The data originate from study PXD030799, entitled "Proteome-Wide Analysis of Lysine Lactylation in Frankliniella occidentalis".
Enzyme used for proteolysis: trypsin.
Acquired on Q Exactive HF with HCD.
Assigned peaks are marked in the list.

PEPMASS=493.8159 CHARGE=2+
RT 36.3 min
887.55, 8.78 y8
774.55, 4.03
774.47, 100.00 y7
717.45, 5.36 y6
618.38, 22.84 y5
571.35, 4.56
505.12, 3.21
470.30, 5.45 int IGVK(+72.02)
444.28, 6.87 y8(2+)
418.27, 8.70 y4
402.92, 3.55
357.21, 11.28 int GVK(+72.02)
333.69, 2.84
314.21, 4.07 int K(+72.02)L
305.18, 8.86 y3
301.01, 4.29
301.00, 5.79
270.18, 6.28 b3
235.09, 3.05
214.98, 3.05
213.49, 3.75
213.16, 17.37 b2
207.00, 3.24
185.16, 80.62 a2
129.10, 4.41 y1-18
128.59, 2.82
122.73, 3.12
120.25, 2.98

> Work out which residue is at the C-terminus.
It is lysine (K).

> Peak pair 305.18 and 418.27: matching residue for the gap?
Delta = 113.09; match: leucine or isoleucine (L/I) (residue mass 113.08).

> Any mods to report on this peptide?
Yes, it carries lactylation on K5.

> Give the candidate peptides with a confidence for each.
VIGVK(+72.02)LTGK - very likely

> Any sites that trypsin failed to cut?
Zero.